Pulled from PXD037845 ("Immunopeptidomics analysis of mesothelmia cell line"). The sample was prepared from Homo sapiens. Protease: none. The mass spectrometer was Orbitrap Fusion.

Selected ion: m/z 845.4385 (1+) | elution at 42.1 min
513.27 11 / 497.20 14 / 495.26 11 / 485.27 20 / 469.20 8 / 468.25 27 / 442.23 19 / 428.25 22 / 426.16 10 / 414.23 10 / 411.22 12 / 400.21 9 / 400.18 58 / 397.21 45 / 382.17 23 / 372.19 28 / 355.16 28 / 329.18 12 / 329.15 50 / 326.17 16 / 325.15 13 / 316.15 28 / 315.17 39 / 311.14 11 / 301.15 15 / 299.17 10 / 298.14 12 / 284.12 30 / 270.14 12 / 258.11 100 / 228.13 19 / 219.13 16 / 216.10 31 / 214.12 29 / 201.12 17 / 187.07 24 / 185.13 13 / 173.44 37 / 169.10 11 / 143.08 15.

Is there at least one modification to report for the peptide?
No modifications to list.

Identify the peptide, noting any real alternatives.
GEAAALNTV, 99%

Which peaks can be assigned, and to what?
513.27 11 b6 / 497.20 14 none / 495.26 11 b6-H2O / 485.27 20 a6 / 469.20 8 none / 468.25 27 none / 442.23 19 none / 428.25 22 y4-H2O / 426.16 10 none / 414.23 10 none / 411.22 12 none / 400.21 9 none / 400.18 58 b5 / 397.21 45 none / 382.17 23 b5-H2O / 372.19 28 a5 / 355.16 28 none / 329.18 12 int LNT / 329.15 50 b4 / 326.17 16 none / 325.15 13 none / 316.15 28 none / 315.17 39 y3-H2O / 311.14 11 b4-H2O / 301.15 15 a4 / 299.17 10 int ALN / 298.14 12 none / 284.12 30 none / 270.14 12 none / 258.11 100 b3 / 228.13 19 none / 219.13 16 y2 / 216.10 31 none / 214.12 29 int AAA / 201.12 17 y2-H2O / 187.07 24 b2 / 185.13 13 none / 173.44 37 none / 169.10 11 none / 143.08 15 none.

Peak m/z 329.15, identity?
The identity of the m/z 329.15 peak is b4: the first 4 residues (GEAA), charge 1+.

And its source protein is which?
Rootletin (CROCC, Q5TZA2), residues 1825 to 1833.

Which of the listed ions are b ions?
b2, b3, b4, b5 and b6.